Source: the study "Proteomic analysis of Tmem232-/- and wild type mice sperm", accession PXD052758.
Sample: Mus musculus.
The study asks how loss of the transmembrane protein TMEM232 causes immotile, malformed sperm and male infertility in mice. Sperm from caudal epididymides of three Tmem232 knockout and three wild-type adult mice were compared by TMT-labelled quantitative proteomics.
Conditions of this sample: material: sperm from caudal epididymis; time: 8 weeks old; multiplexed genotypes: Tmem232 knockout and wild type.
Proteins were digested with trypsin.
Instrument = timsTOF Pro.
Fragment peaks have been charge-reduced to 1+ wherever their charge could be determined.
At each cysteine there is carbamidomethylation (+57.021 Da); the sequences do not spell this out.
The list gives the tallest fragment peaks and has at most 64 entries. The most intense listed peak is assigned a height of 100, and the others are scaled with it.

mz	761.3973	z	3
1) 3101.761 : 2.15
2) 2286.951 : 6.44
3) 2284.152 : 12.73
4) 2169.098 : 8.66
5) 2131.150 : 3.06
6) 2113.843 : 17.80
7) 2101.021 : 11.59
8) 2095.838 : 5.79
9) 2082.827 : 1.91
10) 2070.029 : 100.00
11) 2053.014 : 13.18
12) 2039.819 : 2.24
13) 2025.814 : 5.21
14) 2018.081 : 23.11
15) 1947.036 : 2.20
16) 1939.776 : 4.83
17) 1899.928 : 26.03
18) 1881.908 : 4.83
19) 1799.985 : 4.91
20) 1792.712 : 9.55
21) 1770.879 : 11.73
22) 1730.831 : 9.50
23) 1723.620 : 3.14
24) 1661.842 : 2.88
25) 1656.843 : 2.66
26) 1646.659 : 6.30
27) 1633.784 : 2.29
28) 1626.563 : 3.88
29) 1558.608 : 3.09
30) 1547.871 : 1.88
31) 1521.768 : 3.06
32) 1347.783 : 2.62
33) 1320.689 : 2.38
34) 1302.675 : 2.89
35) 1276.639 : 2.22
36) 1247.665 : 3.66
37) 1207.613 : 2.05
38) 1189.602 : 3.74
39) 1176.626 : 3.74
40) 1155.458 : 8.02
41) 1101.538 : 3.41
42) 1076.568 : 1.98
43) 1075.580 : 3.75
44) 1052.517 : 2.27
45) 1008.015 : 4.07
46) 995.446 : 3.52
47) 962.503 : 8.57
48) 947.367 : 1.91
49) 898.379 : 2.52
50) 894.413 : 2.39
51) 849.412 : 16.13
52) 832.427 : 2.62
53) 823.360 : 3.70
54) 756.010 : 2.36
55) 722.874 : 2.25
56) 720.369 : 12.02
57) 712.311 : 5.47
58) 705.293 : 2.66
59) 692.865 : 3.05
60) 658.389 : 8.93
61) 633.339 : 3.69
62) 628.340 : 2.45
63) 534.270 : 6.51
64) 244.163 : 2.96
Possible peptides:
#1 LVGLENNSAHATLIESVLMDR: 0.99
Chemical formula: C97H164N28O33S | Calculated monoisotopic mass: 2281.1736 Da | Error: -1.6 ppm | Matched intensity: 52% | Bond coverage: 14 of 20 | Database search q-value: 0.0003 | Protein: Calicin (Ccin, Q8CDE2)
Explained peaks:
1) 3101.761 : 2.15 "none"
2) 2286.951 : 6.44 "none"
3) 2284.152 : 12.73 "none"
4) 2169.098 : 8.66 "y20+"
5) 2131.150 : 3.06 "none"
6) 2113.843 : 17.80 "none"
7) 2101.021 : 11.59 "none"
8) 2095.838 : 5.79 "none"
9) 2082.827 : 1.91 "none"
10) 2070.029 : 100.00 "y19+"
11) 2053.014 : 13.18 "y19-NH3+"
12) 2039.819 : 2.24 "none"
13) 2025.814 : 5.21 "none"
14) 2018.081 : 23.11 "none"
15) 1947.036 : 2.20 "none"
16) 1939.776 : 4.83 "none"
17) 1899.928 : 26.03 "y17+"
18) 1881.908 : 4.83 "y17-H2O+"
19) 1799.985 : 4.91 "none"
20) 1792.712 : 9.55 "none"
21) 1770.879 : 11.73 "y16+"
22) 1730.831 : 9.50 "none"
23) 1723.620 : 3.14 "none"
24) 1661.842 : 2.88 "none"
25) 1656.843 : 2.66 "y15+"
26) 1646.659 : 6.30 "none"
27) 1633.784 : 2.29 "none"
28) 1626.563 : 3.88 "none"
29) 1558.608 : 3.09 "none"
30) 1547.871 : 1.88 "none"
31) 1521.768 : 3.06 "none"
32) 1347.783 : 2.62 "none"
33) 1320.689 : 2.38 "b13+"
34) 1302.675 : 2.89 "b13-H2O+"
35) 1276.639 : 2.22 "none"
36) 1247.665 : 3.66 "y11+"
37) 1207.613 : 2.05 "b12+"
38) 1189.602 : 3.74 "b12-H2O+"
39) 1176.626 : 3.74 "y10+"
40) 1155.458 : 8.02 "none"
41) 1101.538 : 3.41 "none"
42) 1076.568 : 1.98 "none"
43) 1075.580 : 3.75 "y9+"
44) 1052.517 : 2.27 "none"
45) 1008.015 : 4.07 "none"
46) 995.446 : 3.52 "none"
47) 962.503 : 8.57 "y8+"
48) 947.367 : 1.91 "none"
49) 898.379 : 2.52 "none"
50) 894.413 : 2.39 "none"
51) 849.412 : 16.13 "y7+"
52) 832.427 : 2.62 "none"
53) 823.360 : 3.70 "none"
54) 756.010 : 2.36 "none"
55) 722.874 : 2.25 "none"
56) 720.369 : 12.02 "y6+"
57) 712.311 : 5.47 "none"
58) 705.293 : 2.66 "none"
59) 692.865 : 3.05 "y12++"
60) 658.389 : 8.93 "none"
61) 633.339 : 3.69 "y5+"
62) 628.340 : 2.45 "none"
63) 534.270 : 6.51 "y4+"
64) 244.163 : 2.96 "none"